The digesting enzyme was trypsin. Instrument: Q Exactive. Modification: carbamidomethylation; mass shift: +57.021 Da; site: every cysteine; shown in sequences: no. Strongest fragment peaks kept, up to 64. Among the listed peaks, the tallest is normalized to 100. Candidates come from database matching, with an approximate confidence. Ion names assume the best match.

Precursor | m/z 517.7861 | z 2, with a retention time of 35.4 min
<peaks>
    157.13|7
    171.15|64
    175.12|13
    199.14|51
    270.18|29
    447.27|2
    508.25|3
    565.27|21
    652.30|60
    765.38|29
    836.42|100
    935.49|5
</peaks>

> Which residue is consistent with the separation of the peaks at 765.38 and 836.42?
gap=71.04; residue=alanine (A); residue mass=71.04

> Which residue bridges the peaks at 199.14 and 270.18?
Gap of 71.04 observed, consistent with residue mass 71.04 for alanine (A).

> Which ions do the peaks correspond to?
m/z 175.12: y1
m/z 508.25: y4
m/z 565.27: y5
m/z 652.30: y6
m/z 765.38: y7
m/z 836.42: y8
m/z 935.49: y9
m/z 199.14: b2
m/z 270.18: b3
m/z 171.15: a2

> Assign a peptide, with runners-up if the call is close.
VVALSGGFER
Probability correct: 0.99

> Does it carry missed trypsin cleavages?
There are none.